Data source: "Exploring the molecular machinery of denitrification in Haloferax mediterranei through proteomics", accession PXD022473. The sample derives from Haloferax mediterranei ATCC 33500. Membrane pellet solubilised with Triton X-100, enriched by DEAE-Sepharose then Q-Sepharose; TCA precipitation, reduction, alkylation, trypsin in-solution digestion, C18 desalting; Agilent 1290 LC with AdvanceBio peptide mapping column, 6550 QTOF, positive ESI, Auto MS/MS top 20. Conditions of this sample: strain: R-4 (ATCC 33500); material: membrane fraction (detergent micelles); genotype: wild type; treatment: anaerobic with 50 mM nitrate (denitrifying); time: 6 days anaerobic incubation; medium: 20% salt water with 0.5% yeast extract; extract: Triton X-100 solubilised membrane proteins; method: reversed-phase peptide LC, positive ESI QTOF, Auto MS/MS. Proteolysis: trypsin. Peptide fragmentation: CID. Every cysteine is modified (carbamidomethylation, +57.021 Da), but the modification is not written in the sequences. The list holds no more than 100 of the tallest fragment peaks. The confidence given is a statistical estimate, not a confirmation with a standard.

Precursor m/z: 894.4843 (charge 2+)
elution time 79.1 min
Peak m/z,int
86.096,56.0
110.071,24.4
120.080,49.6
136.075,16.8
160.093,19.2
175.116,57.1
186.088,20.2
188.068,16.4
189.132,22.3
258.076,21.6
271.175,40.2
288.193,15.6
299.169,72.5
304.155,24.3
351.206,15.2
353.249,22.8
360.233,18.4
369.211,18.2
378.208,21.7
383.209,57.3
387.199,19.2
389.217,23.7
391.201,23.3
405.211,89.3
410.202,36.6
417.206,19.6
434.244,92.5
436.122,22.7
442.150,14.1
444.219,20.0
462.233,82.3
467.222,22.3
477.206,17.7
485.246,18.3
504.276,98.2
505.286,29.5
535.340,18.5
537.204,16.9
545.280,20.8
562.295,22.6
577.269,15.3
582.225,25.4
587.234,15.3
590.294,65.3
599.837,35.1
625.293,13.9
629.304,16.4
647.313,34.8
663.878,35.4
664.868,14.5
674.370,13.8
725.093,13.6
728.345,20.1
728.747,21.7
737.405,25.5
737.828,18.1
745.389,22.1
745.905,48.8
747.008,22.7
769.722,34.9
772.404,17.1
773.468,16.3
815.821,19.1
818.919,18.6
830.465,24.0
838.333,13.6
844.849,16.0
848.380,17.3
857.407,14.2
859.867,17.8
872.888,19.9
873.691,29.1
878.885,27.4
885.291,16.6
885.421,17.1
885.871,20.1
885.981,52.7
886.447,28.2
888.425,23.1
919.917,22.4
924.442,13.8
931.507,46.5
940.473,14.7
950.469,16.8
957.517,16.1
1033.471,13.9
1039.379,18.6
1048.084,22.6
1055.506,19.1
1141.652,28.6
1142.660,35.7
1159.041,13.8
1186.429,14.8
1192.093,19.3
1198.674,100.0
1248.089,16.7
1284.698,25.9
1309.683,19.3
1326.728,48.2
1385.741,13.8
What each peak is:
175.116: y1+
405.211: y3+
504.276: y4+
830.465: y7+
931.507: y8+
1141.652: y10+
1198.674: y11+
599.837: y11++
1326.728: y12+
663.878: y12++
186.088: b3+
299.169: b4+
462.233: b5+
590.294: b6+
647.313: b7+
1284.698: b13+
387.199: y3-H2O+
444.219: b5-H2O+
629.304: b7-H2O+
940.473: b10-H2O+
1055.506: b11-NH3+
271.175: a4+
562.295: a6+
885.981: precursor-NH3++
369.211: GPIT internal
86.096: Imm-L/I
136.075: Imm-Y
1142.660: y10+ isotope
Sequence: AGGLYQGPITNLVVTER
Certainty: 99%
Molecular formula: C79H130N22O25; Calculated mass: 1786.9577 Da; Mass error: -2.1 ppm; Backbone bonds with an ion: 10 of 16; Observed mass: 1786.954 Da